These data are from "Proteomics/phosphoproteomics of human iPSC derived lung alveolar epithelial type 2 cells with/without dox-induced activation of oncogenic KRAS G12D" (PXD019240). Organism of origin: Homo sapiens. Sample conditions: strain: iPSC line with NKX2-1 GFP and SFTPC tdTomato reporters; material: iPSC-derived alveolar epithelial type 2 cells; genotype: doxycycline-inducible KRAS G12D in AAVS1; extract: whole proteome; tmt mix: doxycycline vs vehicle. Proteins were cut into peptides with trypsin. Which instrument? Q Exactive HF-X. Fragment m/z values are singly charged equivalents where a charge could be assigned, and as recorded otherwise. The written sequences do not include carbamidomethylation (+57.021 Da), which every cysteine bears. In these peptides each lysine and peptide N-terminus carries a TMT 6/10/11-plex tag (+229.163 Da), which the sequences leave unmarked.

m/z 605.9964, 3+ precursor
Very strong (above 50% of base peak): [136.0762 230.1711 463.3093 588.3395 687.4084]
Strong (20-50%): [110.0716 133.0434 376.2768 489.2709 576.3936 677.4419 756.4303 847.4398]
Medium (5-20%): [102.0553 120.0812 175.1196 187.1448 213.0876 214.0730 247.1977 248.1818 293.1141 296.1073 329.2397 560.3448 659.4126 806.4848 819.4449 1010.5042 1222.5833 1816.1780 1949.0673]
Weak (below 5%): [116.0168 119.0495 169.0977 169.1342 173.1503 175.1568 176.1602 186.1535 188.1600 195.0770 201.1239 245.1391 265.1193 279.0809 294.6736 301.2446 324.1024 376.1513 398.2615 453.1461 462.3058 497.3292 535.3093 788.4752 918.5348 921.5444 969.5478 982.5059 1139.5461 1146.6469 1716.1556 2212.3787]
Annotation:
- y2, 463.31
- imm. Y, 136.08
- b3, 588.34
- b4, 687.41
- cleaved tag, 230.17
- b2, 489.27
- y1, 376.28
- b5, 847.44
- imm. C(cam), 133.04
- y4, 677.44
- y3, 576.39
- a3, 560.34
- internal CY-CO, 296.11
- b1, 329.24
- a5, 819.44
- imm. E, 102.06
- internal YE, 293.11
- a4, 659.41
- b8-H2O, 1222.58
- y5, 806.48
- b6, 1010.50
- y5-H2O, 788.48
- internal CY, 324.10
- a1, 301.24
- b7, 1139.55
- internal CYE, 453.15
- internal YE-CO, 265.12
- a6, 982.51
- internal IS, 201.12
- y6, 969.55
Candidates, best first:
- VCVVCYETISK (firm)
PTMs: only the fixed ones | Chemical formula: C74[13C]8H136N16[15N]2O23S2 | Intensity explained: 79% | Bond coverage: 10 of 10 | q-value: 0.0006 | Stretches of unproven order: none